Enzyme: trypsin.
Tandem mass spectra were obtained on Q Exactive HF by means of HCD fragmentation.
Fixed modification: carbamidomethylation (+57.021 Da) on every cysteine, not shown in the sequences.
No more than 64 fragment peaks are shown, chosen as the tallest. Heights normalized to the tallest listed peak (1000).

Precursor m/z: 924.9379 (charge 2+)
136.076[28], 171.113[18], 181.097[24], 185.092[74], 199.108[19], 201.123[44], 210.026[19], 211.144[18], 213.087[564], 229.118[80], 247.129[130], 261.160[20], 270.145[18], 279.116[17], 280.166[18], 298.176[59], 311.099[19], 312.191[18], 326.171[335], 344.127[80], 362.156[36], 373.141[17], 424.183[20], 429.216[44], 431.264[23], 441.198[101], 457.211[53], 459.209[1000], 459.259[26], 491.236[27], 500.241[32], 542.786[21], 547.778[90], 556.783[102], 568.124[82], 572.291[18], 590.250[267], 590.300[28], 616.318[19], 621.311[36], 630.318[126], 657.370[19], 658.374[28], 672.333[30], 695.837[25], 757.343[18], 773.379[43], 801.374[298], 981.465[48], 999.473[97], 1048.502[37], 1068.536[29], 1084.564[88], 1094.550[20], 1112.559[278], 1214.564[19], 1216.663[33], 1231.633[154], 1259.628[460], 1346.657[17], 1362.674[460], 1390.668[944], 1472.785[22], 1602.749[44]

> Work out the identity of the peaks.
y2 at 247.129; y3 at 362.156; y4 at 459.209; y5 at 590.250; y9 at 1048.502; b2 at 171.113; b6 at 672.333; b7 at 801.374; b9 at 999.473; b9 2+ at 500.241; b10 at 1112.559; b10 2+ at 556.783; b11 at 1259.628; b11 2+ at 630.318; b12 at 1390.668; b12 2+ at 695.837; b14 at 1602.749; y2-H2O at 229.118; y4-H2O at 441.198; b9-H2O at 981.465; b9-H2O 2+ at 491.236; b10-H2O at 1094.550; b10-H2O 2+ at 547.778; b11-H2O 2+ at 621.311; a7 at 773.379; a10 at 1084.564; a11 at 1231.633; a12 at 1362.674; internal-PT-H2O at 181.097; internal-PD-CO at 185.092; internal-PT at 199.108; internal-PD at 213.087; internal-LF at 261.160; internal-FM at 279.116; internal-PTL at 312.191; internal-PDL at 326.171; internal-MPD at 344.127; internal-MPDL at 457.211; internal-PTLF at 459.259; internal-PTLFM at 590.300

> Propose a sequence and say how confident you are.
* GIDRETEPTLFMPDLD [0.99]